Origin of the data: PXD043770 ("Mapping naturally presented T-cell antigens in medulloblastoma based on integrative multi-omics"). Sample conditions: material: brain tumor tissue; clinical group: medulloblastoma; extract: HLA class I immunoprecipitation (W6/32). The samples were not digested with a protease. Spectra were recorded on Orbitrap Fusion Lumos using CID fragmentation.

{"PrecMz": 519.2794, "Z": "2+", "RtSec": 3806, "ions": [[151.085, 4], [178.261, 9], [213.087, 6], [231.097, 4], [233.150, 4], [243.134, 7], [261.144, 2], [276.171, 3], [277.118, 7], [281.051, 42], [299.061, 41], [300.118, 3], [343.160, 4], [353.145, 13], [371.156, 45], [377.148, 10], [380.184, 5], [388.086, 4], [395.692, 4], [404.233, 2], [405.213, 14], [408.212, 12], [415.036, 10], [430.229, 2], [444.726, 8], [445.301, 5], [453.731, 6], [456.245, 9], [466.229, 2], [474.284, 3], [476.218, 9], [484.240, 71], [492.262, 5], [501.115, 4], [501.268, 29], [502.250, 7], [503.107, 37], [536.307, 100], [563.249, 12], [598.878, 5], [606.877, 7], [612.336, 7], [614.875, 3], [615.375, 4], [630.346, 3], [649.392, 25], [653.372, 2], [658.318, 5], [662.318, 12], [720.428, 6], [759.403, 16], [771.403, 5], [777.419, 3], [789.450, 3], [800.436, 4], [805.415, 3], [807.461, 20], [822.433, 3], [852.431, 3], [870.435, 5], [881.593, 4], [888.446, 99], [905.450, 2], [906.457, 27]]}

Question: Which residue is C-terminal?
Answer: L/I, leucine or isoleucine.

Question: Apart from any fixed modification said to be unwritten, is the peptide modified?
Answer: No modification to report.

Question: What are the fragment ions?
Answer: 261.144 (y2 +EI) | 408.212 (y3 +F) | 536.307 (y4 +K) | 649.392 (y5 +L) | 720.428 (y6 +A) | 807.461 (y7 +S) | 404.233 (y7^2) | 231.097 (b2 +ET) | 502.250 (b5 +SAL) | 630.346 (b6 +K) | 777.419 (b7 +F) | 906.457 (b8 +E) | 453.731 (b8^2) | 243.134 (y2-18) | 789.450 (y7-18) | 213.087 (b2-18) | 300.118 (b3-18) | 371.156 (b4-18) | 484.240 (b5-18) | 612.336 (b6-18) | 759.403 (b7-18) | 888.446 (b8-18) | 444.726 (b8-18^2) | 276.171 (internal KF) | 277.118 (internal FE) | 405.213 (internal KFE)

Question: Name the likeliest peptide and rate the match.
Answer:
  ETSALKFEI [0.99]

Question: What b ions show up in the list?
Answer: b2, b5, b6, b7 and b8.